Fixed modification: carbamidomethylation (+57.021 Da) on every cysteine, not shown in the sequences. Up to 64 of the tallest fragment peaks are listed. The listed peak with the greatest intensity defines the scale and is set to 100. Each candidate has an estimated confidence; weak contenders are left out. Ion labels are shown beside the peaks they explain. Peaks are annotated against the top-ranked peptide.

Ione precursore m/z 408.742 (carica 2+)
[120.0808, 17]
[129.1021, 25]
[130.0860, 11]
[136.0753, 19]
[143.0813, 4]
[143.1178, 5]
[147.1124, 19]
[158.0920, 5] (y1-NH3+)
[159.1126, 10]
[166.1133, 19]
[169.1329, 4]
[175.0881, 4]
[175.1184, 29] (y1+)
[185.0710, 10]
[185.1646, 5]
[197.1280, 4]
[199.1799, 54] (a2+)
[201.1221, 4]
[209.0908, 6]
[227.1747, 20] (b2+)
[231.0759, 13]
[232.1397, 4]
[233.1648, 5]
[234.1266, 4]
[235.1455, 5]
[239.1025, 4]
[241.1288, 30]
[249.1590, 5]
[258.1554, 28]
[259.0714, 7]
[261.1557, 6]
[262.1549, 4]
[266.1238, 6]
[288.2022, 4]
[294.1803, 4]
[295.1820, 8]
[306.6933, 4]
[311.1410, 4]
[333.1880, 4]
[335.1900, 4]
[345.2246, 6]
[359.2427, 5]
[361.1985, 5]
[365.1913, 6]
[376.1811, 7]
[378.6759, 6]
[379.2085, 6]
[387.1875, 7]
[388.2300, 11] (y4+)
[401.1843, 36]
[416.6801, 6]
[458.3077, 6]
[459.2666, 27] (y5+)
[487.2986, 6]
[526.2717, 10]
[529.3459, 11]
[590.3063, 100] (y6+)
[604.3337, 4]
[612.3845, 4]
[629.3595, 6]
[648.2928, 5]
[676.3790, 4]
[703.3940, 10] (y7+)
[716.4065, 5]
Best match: IIMAAAAR
Chance of being right: 0.98
Modified residues: none; Chemical formula: C35H65N11O9S; Calculated monoisotopic mass: 815.4687 Da; Share of listed intensity explained: 35%; Backbone bonds with an ion: 5 of 7; Order taken from the database: none

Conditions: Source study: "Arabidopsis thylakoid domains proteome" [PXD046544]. Species of origin: Arabidopsis thaliana. Sample details: strain: Col-0; genotype: wild type; material: thylakoid stroma lamellae fraction. Digested with trypsin. Run on Q Exactive, fragmented with HCD.